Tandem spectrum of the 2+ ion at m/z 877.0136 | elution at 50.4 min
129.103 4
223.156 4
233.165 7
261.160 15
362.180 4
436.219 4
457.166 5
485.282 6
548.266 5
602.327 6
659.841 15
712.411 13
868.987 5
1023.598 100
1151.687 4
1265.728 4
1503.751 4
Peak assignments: y5 = 485.282 | y8 +AGV = 712.411 | y11 +PTI = 1023.598 | y12 +K = 1151.687 | y13 +N = 1265.728 | b2 +LF = 261.160 | b5 +LNN = 602.327 | a2 = 233.165
Top hit: LFLNNKPTIAGVGPVGR 90%
Formula: C80H133N23O21
Monoisotopic mass: 1752.0046 Da
Mass error: +4.6 ppm
Bond coverage: 6 of 16
Protein match: Processing protease (BruAb1_0505, Q57EN8)
Position in protein: 392-408

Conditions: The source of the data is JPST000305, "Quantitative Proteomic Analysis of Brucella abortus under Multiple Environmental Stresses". Sampled organism(s): Brucella abortus. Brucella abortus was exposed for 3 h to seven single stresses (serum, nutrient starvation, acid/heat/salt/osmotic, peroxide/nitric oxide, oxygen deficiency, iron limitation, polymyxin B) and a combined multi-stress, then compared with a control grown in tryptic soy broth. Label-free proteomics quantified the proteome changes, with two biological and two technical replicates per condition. Experimental condition: strain: 104-M; material: cells. Proteins were cut into peptides with trypsin. Instrument = Q Exactive.